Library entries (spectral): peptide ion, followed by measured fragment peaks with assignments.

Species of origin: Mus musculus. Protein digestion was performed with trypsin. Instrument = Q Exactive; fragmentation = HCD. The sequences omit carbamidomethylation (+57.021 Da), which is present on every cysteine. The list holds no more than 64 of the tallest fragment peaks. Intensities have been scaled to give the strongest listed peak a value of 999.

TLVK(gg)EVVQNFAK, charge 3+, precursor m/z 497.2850
110.072 107
115.050 18
120.081 184 F immonium
121.032 31
129.102 135 y1-H2O
130.086 44 y1-NH3
136.076 30
142.122 32
143.118 47
145.068 53
147.047 203
147.113 91 y1
165.058 49
171.149 21
185.165 31
187.144 999 a2
189.094 23
191.073 47
201.123 22 y2-NH3
215.139 294 b2
218.150 85 y2
228.133 29 int. VQ
234.123 19 int. NF-CO
243.108 26 int. QN
243.145 31
251.150 17
253.130 26
262.119 17 int. NF
271.140 175
288.202 44
342.213 35 int. VK(gg)
354.178 24 int. K(gg)E-H2O
365.218 63 y3
372.189 56 int. K(gg)E
373.150 23
390.176 22 int. QNF
400.182 19
443.261 25
453.244 24 int. VK(gg)E-H2O
462.234 28 y4-NH3
471.257 118 int. VK(gg)E
472.253 19
479.261 103 y4
499.251 20
525.301 22
531.801 19
542.331 37
560.314 43
570.326 77 int. VK(gg)EV
588.822 107 y9^2
590.293 123 y5-NH3
607.320 211 y5
609.845 17
627.843 18 b10-H2O^2
629.845 18 y10-NH3^2
638.356 126 y10^2
669.392 21
685.388 35 b5
706.388 196 y6
784.462 39 b6
785.453 17
805.457 109 y7
916.486 25 y8-H2O
934.498 203 y8
Confidence in the match: 99%

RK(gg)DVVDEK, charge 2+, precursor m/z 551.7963
84.081 273 K-NH3 immonium
101.107 47 K immonium
102.055 49 E immonium
129.102 324 y1-H2O
130.086 102 y1-NH3
147.113 253 y1
240.133 49
258.145 501 y2-H2O
276.155 479 y2
342.709 52
363.808 77
391.181 59 y3
457.792 188
475.804 99
514.268 76 b3
542.789 93 prec-H2O^2
712.406 73 b5
731.052 70
827.435 999 b6
956.471 217 b7
Confidence in the match: 99%

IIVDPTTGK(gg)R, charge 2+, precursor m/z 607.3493
84.081 73
86.097 620 L/I immonium
110.071 27
175.119 42 y1
187.108 26 int. VD-CO
199.180 830 a2
215.103 22 int. VD
227.175 699 b2
328.187 70 int. IVD
329.185 24
387.218 386 y6^2
441.272 39 b4
444.729 85 y7^2
474.279 25 y3
575.326 27 y4
676.371 90 y5
731.822 31
773.426 999 y6
888.453 408 y7
987.521 522 y8
Confidence in the match: 99%